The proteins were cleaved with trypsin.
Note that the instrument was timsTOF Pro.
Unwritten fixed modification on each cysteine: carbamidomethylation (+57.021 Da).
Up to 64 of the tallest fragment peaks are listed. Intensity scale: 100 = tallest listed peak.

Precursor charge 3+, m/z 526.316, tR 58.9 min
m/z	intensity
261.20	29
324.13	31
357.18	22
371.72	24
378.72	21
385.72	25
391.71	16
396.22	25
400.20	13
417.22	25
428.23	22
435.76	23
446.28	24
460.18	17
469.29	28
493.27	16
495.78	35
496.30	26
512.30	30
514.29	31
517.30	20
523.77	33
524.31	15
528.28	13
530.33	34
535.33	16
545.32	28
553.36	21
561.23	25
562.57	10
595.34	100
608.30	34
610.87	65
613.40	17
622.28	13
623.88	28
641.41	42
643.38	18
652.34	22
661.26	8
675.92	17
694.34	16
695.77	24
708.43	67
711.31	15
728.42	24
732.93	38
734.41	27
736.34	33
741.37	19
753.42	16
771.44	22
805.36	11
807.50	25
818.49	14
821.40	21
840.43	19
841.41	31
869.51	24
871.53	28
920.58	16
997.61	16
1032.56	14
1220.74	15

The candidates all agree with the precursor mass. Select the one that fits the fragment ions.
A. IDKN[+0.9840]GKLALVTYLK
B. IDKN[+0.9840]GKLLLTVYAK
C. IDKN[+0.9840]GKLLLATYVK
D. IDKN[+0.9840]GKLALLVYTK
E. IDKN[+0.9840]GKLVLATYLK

E: IDKN[+0.9840]GKLVLATYLK. b and y ions that find a matching peak: 7 for A, 6 for B, 6 for C, 6 for D and 9 for E.

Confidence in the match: highly likely, 95%
Explained peaks: 385.72 -> b7^2 | 524.31 -> y4 | 595.34 -> y5 | 610.87 -> y11^2 | 708.43 -> y6 | 753.42 -> b7-17 | 807.50 -> y7 | 869.51 -> b8 | 920.58 -> y8 | 1220.74 -> y11